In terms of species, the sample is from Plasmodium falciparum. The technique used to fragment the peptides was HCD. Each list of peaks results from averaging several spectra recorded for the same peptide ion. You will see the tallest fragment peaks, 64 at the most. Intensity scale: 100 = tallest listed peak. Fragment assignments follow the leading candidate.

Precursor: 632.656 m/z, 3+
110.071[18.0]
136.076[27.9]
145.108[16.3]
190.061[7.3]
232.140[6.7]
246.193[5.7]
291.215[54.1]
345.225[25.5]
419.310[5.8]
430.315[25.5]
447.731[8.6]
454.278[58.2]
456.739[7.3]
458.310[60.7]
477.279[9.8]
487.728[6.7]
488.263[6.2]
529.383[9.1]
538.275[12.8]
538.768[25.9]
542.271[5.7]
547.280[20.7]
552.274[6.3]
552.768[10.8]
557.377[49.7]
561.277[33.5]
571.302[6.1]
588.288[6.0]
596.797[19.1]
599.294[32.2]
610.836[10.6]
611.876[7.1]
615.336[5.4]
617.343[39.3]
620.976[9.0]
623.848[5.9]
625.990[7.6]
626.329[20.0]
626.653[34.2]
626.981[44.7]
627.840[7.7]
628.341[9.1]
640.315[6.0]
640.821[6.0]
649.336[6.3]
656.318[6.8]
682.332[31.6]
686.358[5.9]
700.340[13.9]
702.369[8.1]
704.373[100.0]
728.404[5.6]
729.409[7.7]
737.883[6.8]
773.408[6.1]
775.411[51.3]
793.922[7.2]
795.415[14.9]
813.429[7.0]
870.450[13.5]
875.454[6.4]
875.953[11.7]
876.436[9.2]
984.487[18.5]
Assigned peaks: immonium H = 110.071; immonium Y = 136.076; cleaved tag = 145.108; y1 = 291.215; y6-H2O^2+ = 447.731; y2 = 454.278; y6^2+ = 456.739; y8^2+ = 542.271; b8-H2O^2+ = 552.274; b8-NH3^2+ = 552.768; b8^2+ = 561.277; a3 = 571.302; b9-NH3^2+ = 588.288; b9^2+ = 596.797; b3 = 599.294; y3 = 617.343; p-H2O^3+ = 626.653; p-NH3^3+ = 626.981; b10^2+ = 640.315; y10-NH3^2+ = 640.821; y10^2+ = 649.336; b4-H2O = 682.332; y4-H2O = 686.358; b4 = 700.340; y4 = 704.373; y5 = 775.411; b5-H2O = 795.415; b5 = 813.429; b6 = 870.450; b7 = 984.487
Rank 1: [iTRAQ4plex]-YYQTIGNHASYYK[iTRAQ4plex] (prob. 0.99)
Theoretical neutral mass: 1894.9457 Da | Share of listed intensity explained: 62% | Cleavages seen: 10 of 12